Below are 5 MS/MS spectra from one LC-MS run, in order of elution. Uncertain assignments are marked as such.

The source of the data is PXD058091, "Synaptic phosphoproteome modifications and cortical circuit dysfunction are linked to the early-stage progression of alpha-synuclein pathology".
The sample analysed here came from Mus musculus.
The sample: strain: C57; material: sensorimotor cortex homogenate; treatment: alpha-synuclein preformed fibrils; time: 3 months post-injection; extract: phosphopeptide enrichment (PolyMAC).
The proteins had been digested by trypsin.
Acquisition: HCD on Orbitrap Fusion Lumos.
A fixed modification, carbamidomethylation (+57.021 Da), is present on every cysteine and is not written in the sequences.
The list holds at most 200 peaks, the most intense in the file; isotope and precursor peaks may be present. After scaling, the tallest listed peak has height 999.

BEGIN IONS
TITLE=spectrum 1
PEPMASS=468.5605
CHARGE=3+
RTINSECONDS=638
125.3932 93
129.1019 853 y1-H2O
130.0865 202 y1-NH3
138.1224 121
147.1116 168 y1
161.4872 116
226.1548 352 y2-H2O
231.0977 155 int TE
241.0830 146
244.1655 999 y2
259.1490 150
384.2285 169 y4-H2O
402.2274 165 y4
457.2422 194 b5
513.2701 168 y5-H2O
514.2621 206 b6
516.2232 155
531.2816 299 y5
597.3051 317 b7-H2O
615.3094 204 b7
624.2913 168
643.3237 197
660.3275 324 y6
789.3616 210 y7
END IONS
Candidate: KAEGAGTEEEGTPK
Estimated confidence: confident, 99%
Molecular formula: C57H94N16O25
Calculated monoisotopic mass: 1402.6576 Da
Taxon: Mus musculus

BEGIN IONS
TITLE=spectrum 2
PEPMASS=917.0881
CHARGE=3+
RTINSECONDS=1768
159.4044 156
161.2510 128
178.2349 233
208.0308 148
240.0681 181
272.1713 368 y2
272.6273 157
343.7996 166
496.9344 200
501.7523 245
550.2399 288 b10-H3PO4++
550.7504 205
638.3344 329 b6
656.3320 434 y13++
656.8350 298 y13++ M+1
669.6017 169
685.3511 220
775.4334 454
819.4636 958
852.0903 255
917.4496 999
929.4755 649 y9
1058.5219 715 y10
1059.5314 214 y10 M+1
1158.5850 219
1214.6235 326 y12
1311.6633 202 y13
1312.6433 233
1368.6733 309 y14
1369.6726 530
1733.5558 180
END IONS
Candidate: GSLSRHPS(+79.97)S(+79.97)QLAGPGVEGGEGTQKPR
Estimated confidence: likely, 65%
Also possible: GSLS(+79.97)RHPSS(+79.97)QLAGPGVEGGEGTQKPR (unlikely, 5%); GSLS(+79.97)RHPS(+79.97)SQLAGPGVEGGEGTQKPR (unlikely, 5%); GS(+79.97)LSRHPSS(+79.97)QLAGPGVEGGEGTQKPR (unlikely, 5%); something else (unlikely, 20%)

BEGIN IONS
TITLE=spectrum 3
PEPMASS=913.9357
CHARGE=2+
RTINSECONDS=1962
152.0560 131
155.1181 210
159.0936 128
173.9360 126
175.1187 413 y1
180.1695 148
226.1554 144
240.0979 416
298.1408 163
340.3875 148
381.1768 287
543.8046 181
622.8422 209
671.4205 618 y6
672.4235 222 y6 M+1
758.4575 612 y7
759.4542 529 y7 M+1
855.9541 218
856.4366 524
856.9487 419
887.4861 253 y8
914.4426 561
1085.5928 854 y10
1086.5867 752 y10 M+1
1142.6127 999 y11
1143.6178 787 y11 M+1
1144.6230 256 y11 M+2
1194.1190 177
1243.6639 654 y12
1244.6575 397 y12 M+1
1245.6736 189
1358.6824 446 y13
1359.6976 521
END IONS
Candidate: S(+79.97)TSIDTGPTESPASLKR
Estimated confidence: possible, 45%
Also possible: ST(+79.97)SIDTGPTESPASLKR (unlikely, 35%); STS(+79.97)IDTGPTESPASLKR (unlikely, 15%)
Taxon: Mus musculus

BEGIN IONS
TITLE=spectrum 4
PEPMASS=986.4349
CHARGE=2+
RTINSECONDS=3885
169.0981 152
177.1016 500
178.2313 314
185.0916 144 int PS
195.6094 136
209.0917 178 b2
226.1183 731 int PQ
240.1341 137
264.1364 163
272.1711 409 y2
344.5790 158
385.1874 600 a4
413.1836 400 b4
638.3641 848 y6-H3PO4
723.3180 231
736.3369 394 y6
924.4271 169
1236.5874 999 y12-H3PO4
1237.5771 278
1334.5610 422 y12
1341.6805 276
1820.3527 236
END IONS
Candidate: (-17.03)-QPGFPQPSPSDDPSLS(+79.97)PR
Estimated confidence: likely, 80%
Also possible: (-17.03)-QPGFPQPSPSDDPS(+79.97)LSPR (unlikely, 10%)
Taxon: Mus musculus

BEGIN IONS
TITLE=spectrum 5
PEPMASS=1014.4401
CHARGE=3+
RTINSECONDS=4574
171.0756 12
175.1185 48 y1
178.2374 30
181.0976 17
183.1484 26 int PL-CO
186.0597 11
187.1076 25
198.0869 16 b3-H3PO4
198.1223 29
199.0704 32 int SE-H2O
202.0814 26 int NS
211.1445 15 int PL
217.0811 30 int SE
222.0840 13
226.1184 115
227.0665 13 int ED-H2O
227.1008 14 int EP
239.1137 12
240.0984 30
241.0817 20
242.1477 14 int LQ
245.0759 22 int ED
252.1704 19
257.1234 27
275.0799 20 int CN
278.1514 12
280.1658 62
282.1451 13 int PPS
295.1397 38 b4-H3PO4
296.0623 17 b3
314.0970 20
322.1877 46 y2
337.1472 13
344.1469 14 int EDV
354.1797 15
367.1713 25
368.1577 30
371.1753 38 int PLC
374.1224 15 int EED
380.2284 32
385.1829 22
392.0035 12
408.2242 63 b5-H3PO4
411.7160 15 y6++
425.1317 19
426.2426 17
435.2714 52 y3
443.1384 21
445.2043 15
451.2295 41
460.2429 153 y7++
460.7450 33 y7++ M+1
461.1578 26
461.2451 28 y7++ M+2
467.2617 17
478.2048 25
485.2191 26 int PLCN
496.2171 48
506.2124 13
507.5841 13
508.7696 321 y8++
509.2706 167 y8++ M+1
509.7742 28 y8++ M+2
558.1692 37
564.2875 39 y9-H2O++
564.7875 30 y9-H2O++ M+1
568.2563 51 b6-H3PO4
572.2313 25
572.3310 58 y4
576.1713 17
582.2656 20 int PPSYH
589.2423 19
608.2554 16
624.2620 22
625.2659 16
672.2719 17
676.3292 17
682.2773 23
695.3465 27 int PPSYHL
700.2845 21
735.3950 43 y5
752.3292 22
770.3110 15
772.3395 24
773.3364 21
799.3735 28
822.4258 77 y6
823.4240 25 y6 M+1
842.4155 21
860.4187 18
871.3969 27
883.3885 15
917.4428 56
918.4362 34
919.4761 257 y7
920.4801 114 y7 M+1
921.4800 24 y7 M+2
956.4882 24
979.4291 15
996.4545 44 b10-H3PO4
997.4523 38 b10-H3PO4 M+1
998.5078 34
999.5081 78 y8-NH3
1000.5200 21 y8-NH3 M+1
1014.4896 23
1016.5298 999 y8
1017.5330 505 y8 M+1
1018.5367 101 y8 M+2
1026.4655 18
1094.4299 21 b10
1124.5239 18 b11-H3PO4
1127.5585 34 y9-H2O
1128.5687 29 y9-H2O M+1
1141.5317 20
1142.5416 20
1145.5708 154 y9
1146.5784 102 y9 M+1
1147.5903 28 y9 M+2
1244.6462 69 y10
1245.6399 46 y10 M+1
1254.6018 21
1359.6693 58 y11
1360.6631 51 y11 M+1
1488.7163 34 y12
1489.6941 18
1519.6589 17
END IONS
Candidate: AGS(+79.97)PLCNSNLQDSEEDVEPPSYHLFR
Estimated confidence: probable, 95%
Molecular formula: C126H190N35O49PS
Calculated monoisotopic mass: 3040.2910 Da
Taxon: Mus musculus